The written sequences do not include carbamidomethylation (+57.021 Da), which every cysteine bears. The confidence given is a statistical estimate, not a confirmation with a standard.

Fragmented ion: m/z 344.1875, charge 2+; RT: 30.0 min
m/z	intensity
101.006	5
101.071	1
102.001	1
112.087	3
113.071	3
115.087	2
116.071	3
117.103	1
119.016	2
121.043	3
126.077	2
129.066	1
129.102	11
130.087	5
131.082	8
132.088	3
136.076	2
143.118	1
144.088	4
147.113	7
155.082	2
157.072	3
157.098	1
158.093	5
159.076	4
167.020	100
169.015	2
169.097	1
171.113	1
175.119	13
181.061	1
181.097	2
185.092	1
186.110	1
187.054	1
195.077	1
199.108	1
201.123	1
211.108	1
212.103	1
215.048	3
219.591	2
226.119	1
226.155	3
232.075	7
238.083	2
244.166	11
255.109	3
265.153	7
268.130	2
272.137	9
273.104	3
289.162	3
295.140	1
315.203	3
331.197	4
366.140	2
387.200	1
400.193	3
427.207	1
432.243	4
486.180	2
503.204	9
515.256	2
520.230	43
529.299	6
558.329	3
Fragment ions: 147.113 y1 +K | 244.166 y2 +P | 331.197 y3 +S | 432.243 y4 +T | 529.299 y5 +P | 265.153 y5^2+ | 159.076 b2 +AS | 129.102 y1-H2O | 130.087 y1-NH3 | 226.155 y2-H2O | 131.082 a2
Sequence: ASPTSPK (prob. 0.95)
Modified residues: none; Molecular formula: C29H50N8O11; Mass error: +0.8 ppm; Intensity explained: 20%; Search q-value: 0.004; Stretches of unproven order: A1-S2

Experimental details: Species listed for the study: Mycobacterium tuberculosis and Homo sapiens. The sample: extract: FASP tryptic digest. Enzyme: trypsin. These are HCD spectra acquired on Q Exactive.